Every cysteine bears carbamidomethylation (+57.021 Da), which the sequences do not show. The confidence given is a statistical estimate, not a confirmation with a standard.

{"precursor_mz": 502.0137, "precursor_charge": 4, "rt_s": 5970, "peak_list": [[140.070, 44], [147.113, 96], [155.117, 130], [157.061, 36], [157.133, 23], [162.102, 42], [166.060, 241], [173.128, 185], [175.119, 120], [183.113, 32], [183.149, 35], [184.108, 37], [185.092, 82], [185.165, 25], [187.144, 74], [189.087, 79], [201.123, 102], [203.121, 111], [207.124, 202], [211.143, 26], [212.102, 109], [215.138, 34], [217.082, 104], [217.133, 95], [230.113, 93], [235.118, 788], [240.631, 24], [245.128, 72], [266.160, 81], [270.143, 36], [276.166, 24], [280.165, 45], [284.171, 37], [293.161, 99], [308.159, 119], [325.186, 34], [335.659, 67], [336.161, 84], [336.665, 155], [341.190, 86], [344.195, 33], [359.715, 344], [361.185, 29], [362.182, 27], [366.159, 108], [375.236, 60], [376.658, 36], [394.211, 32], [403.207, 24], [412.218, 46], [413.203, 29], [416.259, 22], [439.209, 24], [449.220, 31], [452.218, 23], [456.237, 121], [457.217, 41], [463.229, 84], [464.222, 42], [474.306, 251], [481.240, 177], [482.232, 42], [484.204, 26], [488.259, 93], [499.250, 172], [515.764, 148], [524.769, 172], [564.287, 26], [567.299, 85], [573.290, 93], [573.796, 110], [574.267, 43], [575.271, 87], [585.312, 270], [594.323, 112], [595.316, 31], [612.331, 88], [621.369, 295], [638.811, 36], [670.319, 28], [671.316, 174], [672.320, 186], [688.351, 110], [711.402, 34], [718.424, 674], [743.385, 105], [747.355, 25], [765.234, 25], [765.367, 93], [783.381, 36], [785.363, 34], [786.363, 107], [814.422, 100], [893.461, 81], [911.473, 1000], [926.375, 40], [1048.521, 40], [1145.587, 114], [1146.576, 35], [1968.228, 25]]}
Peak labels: 911.473 -> y9, 585.312 -> y5, 524.769 -> y10^2+, 499.250 -> b5-H2O, 515.764 -> y10-H2O^2+, 456.237 -> y9^2+, 1145.587 -> y11, 573.796 -> y11^2+ iso1, 688.351 -> y13^2+, 212.102 -> b2-H2O, 366.159 -> int MPH, 743.385 -> y7, 814.422 -> y8, 293.161 -> y5^2+, 147.113 -> y1, 230.113 -> b2, 573.290 -> y11^2+, 488.259 -> y4, 612.331 -> b6-H2O, 341.190 -> y3, 893.461 -> y9-H2O, 266.160 -> y2-H2O, 412.218 -> b4-H2O, 1048.521 -> y10, 284.171 -> y2, 638.811 -> y12^2+, 711.402 -> b7-H2O, 325.186 -> b3-H2O, 413.203 -> b4-NH3, 564.287 -> y11-H2O^2+, 403.207 -> int PHPA, 439.209 -> int PFGH
Leading candidate: QTLSSIVMPHPASAPFGHK - 0.99
Monoisotopic mass: 2004.0251 Da
Mass error: +0.3 ppm
Bond coverage: 13 of 18
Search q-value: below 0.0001
From protein: Mediator of RNA polymerase II transcription subunit 17 (Med17, Q8VCD5)
Protein positions: 383-401
Order taken from the database: Q1-T2, L3-I6, S13-A14

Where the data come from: Taxonomy: Mus musculus. Sample details: strain: Pkd1 flox/flox; Pax8rtTA; TetOCre; material: primary kidney cell culture; extract: anti-Anks3 immunoprecipitate, 75 kDa gel band. The protease here was trypsin. Measured on Q Exactive Plus.